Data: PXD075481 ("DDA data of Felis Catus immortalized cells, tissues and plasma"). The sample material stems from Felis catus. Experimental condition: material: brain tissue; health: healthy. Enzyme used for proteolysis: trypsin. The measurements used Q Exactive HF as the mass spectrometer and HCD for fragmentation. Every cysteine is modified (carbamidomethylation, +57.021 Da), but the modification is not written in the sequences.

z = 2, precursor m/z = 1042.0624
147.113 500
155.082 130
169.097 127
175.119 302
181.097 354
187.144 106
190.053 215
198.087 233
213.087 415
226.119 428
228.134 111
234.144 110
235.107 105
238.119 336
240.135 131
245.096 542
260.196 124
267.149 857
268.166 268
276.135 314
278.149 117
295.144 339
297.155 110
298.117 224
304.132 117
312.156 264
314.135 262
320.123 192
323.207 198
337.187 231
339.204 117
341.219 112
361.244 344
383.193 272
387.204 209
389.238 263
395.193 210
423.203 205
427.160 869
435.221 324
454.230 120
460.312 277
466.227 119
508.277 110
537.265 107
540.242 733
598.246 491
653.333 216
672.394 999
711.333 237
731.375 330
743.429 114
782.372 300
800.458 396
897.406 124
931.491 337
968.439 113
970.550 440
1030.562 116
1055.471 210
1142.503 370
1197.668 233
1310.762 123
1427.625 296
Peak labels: {"y1 +K": 147.113, "y2 +L": 260.196, "y3 +T": 361.244, "y4 +V": 460.312, "y6 +PD": 672.394, "y7 +A": 743.429, "y8 +G": 800.458, "y10 +GL": 970.550, "y12 +NL": 1197.668, "y13 +L": 1310.762, "b2 +M(+15.99)P": 245.096, "b2-64": 181.097, "b3-64": 238.119, "b5-64": 466.227, "b6-64": 537.265, "internal-GAP": 226.119, "internal-GLG": 228.134, "internal-PGI": 268.166, "internal-PDV": 312.156, "internal-LGAP": 339.204, "internal-LNL": 341.219, "internal-PGID": 383.193, "internal-PGIDA": 454.230}
Peptide: M(+15.99)PGIDATALNLGLGAPDVTLK
Est. probability: 0.98
Mods: oxidation on M1 | Calculated monoisotopic mass: 2082.1031 Da | Explained intensity: 38% | Cleavages seen: 11 of 20 | Source protein: AHNAK nucleoprotein (AHNAK, A0ABI8ARF9) | Location: 5257-5277 | Species: Felis catus | Observed mass: 2082.110 Da | Order not shown by the fragments: M1-P2, G3-A8, N10-L11, G12-L13, P16-D17